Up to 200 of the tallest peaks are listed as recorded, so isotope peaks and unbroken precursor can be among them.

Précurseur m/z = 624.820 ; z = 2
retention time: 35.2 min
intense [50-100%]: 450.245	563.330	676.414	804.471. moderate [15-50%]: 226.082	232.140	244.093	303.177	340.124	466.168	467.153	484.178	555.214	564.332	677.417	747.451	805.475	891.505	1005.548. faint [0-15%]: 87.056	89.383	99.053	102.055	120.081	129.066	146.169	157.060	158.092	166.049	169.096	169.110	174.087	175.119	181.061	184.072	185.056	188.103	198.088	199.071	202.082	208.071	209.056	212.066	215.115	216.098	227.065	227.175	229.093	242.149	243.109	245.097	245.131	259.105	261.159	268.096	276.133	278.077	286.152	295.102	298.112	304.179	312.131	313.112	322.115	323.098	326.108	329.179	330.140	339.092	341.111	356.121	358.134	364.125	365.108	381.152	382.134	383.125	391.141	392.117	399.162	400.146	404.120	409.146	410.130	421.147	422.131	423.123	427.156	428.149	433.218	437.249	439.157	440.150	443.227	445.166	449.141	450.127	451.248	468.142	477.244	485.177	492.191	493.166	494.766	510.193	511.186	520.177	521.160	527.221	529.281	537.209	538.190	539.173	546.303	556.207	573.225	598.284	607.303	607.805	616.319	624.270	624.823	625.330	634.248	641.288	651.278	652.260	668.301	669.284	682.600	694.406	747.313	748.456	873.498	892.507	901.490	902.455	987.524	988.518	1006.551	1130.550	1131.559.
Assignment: ENNSGAILFAGR
Match probability: 99%
Molecular formula: C53H85N17O18
Matched intensity: 75%
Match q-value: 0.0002
Peak assignments: 87.06 N immonium | 102.06 a1 | 120.08 F immonium | 129.07 int GA | 158.09 y1-NH3 | 174.09 int NS-CO | 175.12 y1 | 184.07 int NS-H2O | 202.08 int NS | 215.12 y2-NH3 | 216.10 a2 | 226.08 b2-H2O | 227.07 b2-NH3 | 227.18 int IL | 229.09 int NN | 232.14 y2 | 242.15 int GAI | 244.09 b2 | 245.10 b2+i | 259.11 int NSG | 261.16 int LF | 276.13 int FAG | 286.15 y3-NH3 | 303.18 y3 | 304.18 y3+i | 329.18 int SGAI | 330.14 a3 | 340.12 b3-H2O | 341.11 b3-NH3 | 358.13 b3 | 427.16 b4-H2O | 433.22 y4-NH3 | 437.25 y9-H2O(2+) | 445.17 b4 | 450.25 y4 | 451.25 y4+i | 484.18 b5-H2O | 485.18 b5-H2O+i | 494.77 y10-NH3(2+) | 546.30 y5-NH3 | 555.21 b6-H2O | 563.33 y5 | 564.33 y5+i | 573.23 b6 | 624.82 parent(2+) | 625.33 parent(2+)+i | 668.30 b7-H2O | 669.28 b7-NH3 | 676.41 y6 | 677.42 y6+i | 747.45 y7 | 748.46 y7+i | 804.47 y8 | 805.48 y8+i | 873.50 y9-H2O | 891.51 y9 | 892.51 y9+i | 988.52 y10-NH3 | 1005.55 y10 | 1006.55 y10+i

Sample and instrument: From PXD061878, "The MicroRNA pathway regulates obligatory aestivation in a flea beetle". The biological source of the sample is Psylliodes chrysocephalus. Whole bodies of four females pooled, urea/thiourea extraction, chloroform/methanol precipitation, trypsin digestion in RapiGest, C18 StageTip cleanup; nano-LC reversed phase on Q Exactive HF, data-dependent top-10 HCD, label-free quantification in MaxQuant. Recorded for this sample: material: whole body, adult females (pool of 4). Proteolysis: trypsin. The fragmentation method was HCD.